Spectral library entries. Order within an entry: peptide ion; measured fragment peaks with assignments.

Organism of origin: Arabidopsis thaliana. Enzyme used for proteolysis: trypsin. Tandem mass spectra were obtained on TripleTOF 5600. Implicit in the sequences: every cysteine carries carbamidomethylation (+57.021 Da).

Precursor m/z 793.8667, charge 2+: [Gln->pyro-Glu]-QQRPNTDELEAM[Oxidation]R
158.088 2
175.118 1 y1
240.107 2
241.126 2
312.163 1
329.196 5 y3-CH4SO
362.144 1
368.187 2
379.172 1 b3-NH3
393.194 3 y3
396.200 6 b3
428.170 1
571.316 4
607.304 2 b5
682.349 2
700.353 4
725.362 2
761.866 100 p-CH4SO²⁺
764.370 3 y6
784.860 2 p-H2O²⁺
791.299 2
815.385 4 y7-CH4SO
823.370 21 b7
916.471 2
952.375 2
952.434 5
1030.478 2 y9-CH4SO
1037.483 2
1065.497 4 b9
1127.529 7 y10-CH4SO
1166.578 3
1192.538 2
1194.547 11 b10
1237.606 2
1265.561 3 b11
1348.633 4
1365.643 2
1409.643 5
1412.591 2 b12
1423.655 2
Estimated confidence: 99%